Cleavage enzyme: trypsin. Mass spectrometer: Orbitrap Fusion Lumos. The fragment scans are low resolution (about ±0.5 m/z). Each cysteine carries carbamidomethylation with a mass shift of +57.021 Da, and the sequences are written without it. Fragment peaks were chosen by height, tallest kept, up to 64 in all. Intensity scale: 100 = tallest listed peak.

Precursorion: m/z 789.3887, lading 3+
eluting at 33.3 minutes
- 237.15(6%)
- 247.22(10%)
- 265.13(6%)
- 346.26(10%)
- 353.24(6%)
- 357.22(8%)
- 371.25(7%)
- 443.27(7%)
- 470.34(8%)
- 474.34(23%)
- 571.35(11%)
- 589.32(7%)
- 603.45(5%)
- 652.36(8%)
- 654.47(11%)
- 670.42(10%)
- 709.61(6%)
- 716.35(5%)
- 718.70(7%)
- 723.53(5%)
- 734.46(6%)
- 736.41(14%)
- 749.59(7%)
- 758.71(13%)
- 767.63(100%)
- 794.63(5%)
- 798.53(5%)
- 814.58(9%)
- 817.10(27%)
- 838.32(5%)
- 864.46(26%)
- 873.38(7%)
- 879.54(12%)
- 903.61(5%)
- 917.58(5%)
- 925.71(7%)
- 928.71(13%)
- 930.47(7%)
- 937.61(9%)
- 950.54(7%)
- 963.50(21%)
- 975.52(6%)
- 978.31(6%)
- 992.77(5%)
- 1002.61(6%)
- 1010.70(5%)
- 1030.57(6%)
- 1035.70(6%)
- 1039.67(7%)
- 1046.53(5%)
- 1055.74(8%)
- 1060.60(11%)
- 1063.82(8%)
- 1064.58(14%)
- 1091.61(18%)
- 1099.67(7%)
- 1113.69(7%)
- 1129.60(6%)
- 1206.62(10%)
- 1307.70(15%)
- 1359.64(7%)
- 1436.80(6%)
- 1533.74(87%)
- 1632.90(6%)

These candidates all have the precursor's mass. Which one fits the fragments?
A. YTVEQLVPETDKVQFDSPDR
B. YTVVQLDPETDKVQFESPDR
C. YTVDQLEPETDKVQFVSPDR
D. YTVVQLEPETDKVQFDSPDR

A, i.e. YTVEQLVPETDKVQFDSPDR. Matches (b and y ions) = 22 for A, 4 for B, 3 for C and 17 for D.

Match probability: 99%
Fragment assignments: 237.15 (a2), 247.22 (b2-H2O), 265.13 (b2), 346.26 (b3-H2O), 474.34 (y4), 571.35 (y5-H2O), 589.32 (y5), 654.47 (y11^2), 716.35 (b6-H2O), 734.46 (b6), 736.41 (y6), 767.63 (y13^2), 817.10 (y14^2), 864.46 (y7), 928.71 (y16-H2O^2), 930.47 (b8), 937.61 (y16^2), 963.50 (y8), 1091.61 (y9), 1206.62 (y10), 1307.70 (y11), 1436.80 (y12), 1533.74 (y13), 1632.90 (y14)